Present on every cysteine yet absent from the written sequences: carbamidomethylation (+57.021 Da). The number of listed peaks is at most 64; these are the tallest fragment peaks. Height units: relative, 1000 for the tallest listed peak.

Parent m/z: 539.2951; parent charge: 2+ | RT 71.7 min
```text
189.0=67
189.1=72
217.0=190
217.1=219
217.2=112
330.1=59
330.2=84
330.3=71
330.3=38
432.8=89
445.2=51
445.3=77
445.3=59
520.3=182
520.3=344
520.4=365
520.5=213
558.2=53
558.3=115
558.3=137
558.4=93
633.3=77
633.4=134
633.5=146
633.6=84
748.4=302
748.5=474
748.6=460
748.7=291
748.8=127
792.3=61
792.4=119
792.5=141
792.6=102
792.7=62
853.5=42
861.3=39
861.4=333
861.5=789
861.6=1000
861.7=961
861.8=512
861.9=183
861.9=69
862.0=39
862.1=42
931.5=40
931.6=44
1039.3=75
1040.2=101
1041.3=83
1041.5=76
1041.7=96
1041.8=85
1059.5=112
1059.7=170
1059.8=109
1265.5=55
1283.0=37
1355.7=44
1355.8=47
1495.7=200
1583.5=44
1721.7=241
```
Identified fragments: [(520.4, "y_4"), (633.5, "y_5"), (748.5, "y_6"), (861.6, "y_7"), (217.1, "b_2"), (330.2, "b_3"), (445.3, "b_4"), (558.3, "b_5"), (931.6, "b_8"), (189.1, "a_2")]
Potential peptides: {"SELDIPLYK": "85%"}
Modifications: none
Calculated mass: 1076.5754 Da
Error: +0.3 ppm
Bonds covered: 5 of 8
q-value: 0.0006
Protein match: Enolase (eno, Q6MTZ2)
Location: 124-132
Measured neutral mass: 1076.576 Da
Peptide ends: one end was not made by the enzyme
Stretches of unproven order: S1-E2, P6-Y8

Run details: Organisms in this study: Mycoplasmoides genitalium G37 and Mycoplasma mycoides subsp. capri str. GM12. Recorded for this sample: strain: JCVI-Syn3A; material: membrane-enriched cell fraction; genotype: synthetic minimal genome; medium: SP4 medium with 3 mg/mL maltose; time: stationary phase; extract: trypsin/Lys-C digest, C18 cleanup. Cleavage enzyme: trypsin. The instrument in this experiment was LTQ Orbitrap Velos Pro. Fragments were measured at unit resolution, so match them within 0.5 m/z.